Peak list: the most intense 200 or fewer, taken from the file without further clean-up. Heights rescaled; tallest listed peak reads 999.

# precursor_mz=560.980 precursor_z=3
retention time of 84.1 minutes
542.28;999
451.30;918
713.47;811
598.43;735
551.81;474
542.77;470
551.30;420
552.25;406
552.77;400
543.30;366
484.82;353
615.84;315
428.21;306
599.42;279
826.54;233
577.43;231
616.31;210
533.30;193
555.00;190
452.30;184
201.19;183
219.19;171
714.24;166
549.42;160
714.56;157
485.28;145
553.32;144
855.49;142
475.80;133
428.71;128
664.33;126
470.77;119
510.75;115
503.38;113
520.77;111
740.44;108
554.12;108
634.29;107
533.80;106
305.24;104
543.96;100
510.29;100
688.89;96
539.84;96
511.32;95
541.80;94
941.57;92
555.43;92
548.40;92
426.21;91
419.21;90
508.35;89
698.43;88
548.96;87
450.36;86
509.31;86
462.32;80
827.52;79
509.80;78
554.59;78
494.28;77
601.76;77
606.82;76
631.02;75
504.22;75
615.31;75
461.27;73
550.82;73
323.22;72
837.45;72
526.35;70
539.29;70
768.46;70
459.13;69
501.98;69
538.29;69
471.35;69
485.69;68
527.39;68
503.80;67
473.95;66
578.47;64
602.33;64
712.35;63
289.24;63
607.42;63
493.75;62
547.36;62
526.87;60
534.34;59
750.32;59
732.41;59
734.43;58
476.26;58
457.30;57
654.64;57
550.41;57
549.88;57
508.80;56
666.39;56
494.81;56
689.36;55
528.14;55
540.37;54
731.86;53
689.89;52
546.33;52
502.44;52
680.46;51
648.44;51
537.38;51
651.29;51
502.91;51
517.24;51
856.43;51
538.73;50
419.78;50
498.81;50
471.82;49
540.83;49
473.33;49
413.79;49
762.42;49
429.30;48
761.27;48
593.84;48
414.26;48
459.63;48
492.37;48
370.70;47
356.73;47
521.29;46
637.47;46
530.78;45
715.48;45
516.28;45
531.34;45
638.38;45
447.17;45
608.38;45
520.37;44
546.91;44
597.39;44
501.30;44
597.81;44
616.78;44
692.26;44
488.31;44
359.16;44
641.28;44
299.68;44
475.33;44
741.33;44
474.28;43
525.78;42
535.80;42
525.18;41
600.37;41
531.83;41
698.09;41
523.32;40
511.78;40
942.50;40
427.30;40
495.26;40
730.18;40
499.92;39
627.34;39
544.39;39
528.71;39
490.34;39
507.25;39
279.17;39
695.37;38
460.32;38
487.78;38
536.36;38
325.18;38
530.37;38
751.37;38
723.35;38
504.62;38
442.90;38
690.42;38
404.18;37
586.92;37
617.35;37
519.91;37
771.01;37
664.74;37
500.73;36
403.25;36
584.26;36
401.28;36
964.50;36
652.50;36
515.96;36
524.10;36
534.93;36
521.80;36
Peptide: SGK[iTRAQ8plex]YDLDFK[iTRAQ8plex]
Confidence: high
Theoretical neutral mass: 1679.9344 Da
Bond coverage: 6 of 8
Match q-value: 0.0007
Source protein: Alpha-enolase (Eno1, P17182)
Taxon: Mus musculus
Observed mass: 1679.918 Da
Residues whose order the peaks leave open: S1-K3
Identified fragments: b7++ = 542.28 | y1 = 451.30 | y3 = 713.47 | y2 = 598.43 | b6++ = 484.82 | b8++ = 615.84 | b5++ = 428.21 | y2 13C = 599.42 | y4 = 826.54 | b3 = 577.43 | b7-H2O++ = 533.30 | y1 13C = 452.30 | a3 = 549.42 | b5 = 855.49 | b6-H2O++ = 475.80 | b4 = 740.44 | y5 = 941.57 | b5-H2O++ = 419.21 | y4 13C = 827.52 | b3 13C = 578.47 | b5 13C = 856.43 | b4 13C = 741.33 | y5 13C = 942.50

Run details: In terms of species, the sample is from Mus musculus. The peptides come from proteins digested with trypsin. Tandem mass spectra were obtained on Orbitrap Fusion by means of CID fragmentation. Fragment tolerance: 0.5 m/z.